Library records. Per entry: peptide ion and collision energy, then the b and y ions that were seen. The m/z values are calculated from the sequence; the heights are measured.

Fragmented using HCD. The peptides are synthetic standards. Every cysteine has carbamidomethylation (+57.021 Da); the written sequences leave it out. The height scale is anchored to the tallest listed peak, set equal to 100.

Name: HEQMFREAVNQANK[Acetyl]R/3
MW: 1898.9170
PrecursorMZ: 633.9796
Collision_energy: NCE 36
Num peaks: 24
175.119 10 y1
267.109 27 b2
345.224 2 y2
395.167 1 b3
415.192 2 b6++
459.267 4 y3
479.714 3 b7++
515.232 8 b8++
526.208 1 b4
530.305 10 y4
564.766 2 b9++
614.331 2 y10++
621.788 4 b10++
658.363 7 y5
673.276 2 b5
685.817 3 b11++
687.865 7 y11++
753.386 20 y12++
772.406 19 y6
817.415 72 y13++
871.474 8 y7
881.936 100 y14++
942.512 6 y8
1071.554 7 y9

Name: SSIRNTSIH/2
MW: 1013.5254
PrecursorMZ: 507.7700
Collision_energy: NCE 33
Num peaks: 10
156.077 100 y1
175.071 2 b2
269.161 6 y2
356.193 1 y3
420.738 2 y7++
444.257 2 b4
659.347 3 b6
727.385 1 y6
746.379 27 b7
859.463 42 b8

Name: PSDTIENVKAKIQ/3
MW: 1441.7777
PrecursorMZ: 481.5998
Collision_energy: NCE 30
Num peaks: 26
147.076 47 y1
185.092 18 b2
260.160 22 y2
294.197 6 y5++
300.119 13 b3
343.732 4 y6++
388.255 11 y3
400.753 10 y7++
401.167 14 b4
459.293 30 y4
465.274 14 y8++
514.251 8 b5
521.816 16 y9++
572.340 23 y10++
587.388 39 y5
592.320 5 b11++
629.854 40 y11++
643.293 8 b6
648.862 4 b12++
673.370 100 y12++
686.456 9 y6
757.336 7 b7
800.499 12 y7
856.405 2 b8
929.541 16 y8
1042.625 3 y9

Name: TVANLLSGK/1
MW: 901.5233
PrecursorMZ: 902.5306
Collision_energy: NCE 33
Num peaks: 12
147.113 40 y1
201.123 52 b2
204.134 24 y2
272.160 31 b3
291.166 97 y3
386.203 100 b4
404.250 91 y4
499.287 95 b5
517.334 36 y5
612.372 18 b6
631.377 32 y6
702.414 60 y7

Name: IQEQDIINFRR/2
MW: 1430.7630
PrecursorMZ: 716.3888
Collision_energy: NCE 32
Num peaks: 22
175.119 57 y1
242.150 52 b2
331.220 3 y2
353.211 3 y5++
371.193 21 b3
409.753 100 y6++
467.267 6 y7++
478.288 5 y3
499.251 6 b4
531.296 50 y8++
592.331 11 y4
595.817 23 y9++
614.278 24 b5
659.847 44 y10++
705.415 12 y5
727.362 7 b6
818.500 42 y6
840.446 3 b7
933.526 11 y7
1061.585 7 y8
1190.628 14 y9
1257.659 16 b10

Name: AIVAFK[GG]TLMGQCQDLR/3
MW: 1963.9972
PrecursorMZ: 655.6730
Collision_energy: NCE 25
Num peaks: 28
175.119 12 y1
185.128 76 b2
284.197 38 b3
288.203 24 y2
346.163 5 y5++
355.234 16 b4
403.230 9 y3
410.193 2 y6++
438.703 7 y7++
502.302 4 b5
504.223 12 y8++
531.289 10 y4
560.766 3 y9++
611.289 7 y10++
691.319 29 y5
732.358 45 y11++
744.440 4 b6
805.893 75 y12++
819.378 13 y6
841.411 81 y13++
876.399 61 y7
890.945 100 y14++
958.572 4 b8
1007.440 31 y8
1089.613 3 b9
1120.524 11 y9
1221.571 23 y10
1463.709 2 y11

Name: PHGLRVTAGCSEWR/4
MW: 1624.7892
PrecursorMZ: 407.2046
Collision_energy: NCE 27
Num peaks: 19
175.119 21 y1
235.119 27 b2
254.485 2 b7+++
278.164 2 b8+++
281.166 2 b5++
289.140 3 y4++
292.140 2 b3
330.701 1 b6++
361.198 100 y2
369.155 2 y5++
381.224 16 b7++
407.865 3 y10+++
416.743 22 b8++
445.254 44 b9++
490.241 28 y3
525.269 18 b10++
568.785 5 b11++
577.273 41 y4
889.500 4 b9

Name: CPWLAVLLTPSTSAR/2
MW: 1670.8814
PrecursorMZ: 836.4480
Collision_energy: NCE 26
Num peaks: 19
175.119 3 y1
258.091 2 b2
444.170 55 b3
557.254 50 b4
618.321 66 y6
628.291 44 b5
707.906 3 y13++
719.368 75 y7
727.360 54 b6
756.433 3 y14++
832.452 87 y8
840.444 35 b7
945.536 100 y9
953.528 18 b8
1044.605 75 y10
1054.575 14 b9
1115.642 99 y11
1228.726 29 y12
1414.805 8 y13

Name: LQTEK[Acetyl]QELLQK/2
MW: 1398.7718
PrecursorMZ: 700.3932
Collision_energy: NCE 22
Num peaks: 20
147.113 14 y1
242.150 58 b2
275.171 16 y2
343.198 10 b3
388.255 16 y3
472.240 5 b4
501.340 9 y4
579.822 20 y9++
630.382 11 y5
642.346 8 b5
643.851 12 y10++
758.441 12 y6
770.404 4 b6
899.447 7 b7
928.546 17 y7
1012.531 12 b8
1057.589 19 y8
1125.615 11 b9
1158.636 100 y9
1253.674 9 b10

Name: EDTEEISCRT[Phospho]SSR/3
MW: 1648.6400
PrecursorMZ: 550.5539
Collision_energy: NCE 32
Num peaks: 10
175.119 18 y1
245.077 16 b2
349.183 10 y3
423.668 13 y6++
467.184 100 y7++
523.726 67 y8++
588.247 35 y9++
652.769 28 y10++
703.292 30 y11++
760.806 12 y12++